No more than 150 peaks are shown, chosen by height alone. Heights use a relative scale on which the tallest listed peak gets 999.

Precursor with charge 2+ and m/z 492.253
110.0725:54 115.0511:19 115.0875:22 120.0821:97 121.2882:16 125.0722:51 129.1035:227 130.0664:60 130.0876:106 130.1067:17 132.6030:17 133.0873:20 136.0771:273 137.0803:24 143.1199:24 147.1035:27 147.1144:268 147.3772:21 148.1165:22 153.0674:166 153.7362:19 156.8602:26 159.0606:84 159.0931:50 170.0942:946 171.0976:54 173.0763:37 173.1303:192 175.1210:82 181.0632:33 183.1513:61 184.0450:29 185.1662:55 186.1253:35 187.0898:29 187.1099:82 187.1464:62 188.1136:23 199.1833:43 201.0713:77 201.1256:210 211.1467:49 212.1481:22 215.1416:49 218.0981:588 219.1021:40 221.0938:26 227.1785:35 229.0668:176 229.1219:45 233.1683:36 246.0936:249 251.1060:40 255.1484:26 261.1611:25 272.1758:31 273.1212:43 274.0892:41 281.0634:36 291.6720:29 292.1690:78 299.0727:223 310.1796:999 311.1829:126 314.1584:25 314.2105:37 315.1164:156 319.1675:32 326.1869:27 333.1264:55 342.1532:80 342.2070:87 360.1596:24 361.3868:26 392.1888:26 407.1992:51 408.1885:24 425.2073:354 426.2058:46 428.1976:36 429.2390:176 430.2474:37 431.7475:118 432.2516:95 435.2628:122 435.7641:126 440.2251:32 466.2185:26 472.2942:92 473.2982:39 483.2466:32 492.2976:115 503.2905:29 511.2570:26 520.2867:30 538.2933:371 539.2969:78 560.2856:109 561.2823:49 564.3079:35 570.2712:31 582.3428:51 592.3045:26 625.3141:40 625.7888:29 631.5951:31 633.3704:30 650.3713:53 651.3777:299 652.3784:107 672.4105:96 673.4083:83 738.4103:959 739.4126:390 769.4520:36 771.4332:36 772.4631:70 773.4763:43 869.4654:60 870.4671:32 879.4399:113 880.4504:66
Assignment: NMSILDYK [99%]
PTMs: none; Molecular formula: C43H70N10O14S; Monoisotopic mass: 982.4794 Da; Bonds covered: 6 of 7; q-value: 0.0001; Observed mass: 982.491 Da; Stretches of unproven order: N1-M2
Peak annotations:
129.1035 y1-H2O
130.0876 y1-NH3
130.1067 y1-H2O M+1
136.0771 immonium Y
137.0803 immonium Y M+1
147.1144 y1
148.1165 y1 M+1
173.1303 int SI-CO
199.1833 int IL-CO
201.1256 int SI
218.0981 a2
219.1021 a2 M+1
227.1785 int IL
229.0668 b2-NH3
229.1219 int LD
246.0936 b2
292.1690 y2-H2O
310.1796 y2
311.1829 y2 M+1
314.2105 int SIL
315.1164 b3-H2O
333.1264 b3
342.2070 int ILD
392.1888 int LDY
407.1992 y3-H2O
425.2073 y3
428.1976 b4-H2O
429.2390 int SILD
483.2466 prec-H2O^2+
520.2867 y4-H2O
538.2933 y4
539.2969 y4 M+1
633.3704 y5-H2O
651.3777 y5
652.3784 y5 M+1
738.4103 y6
739.4126 y6 M+1

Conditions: The peptides result from digestion with trypsin. Acquisition: HCD on Orbitrap Fusion.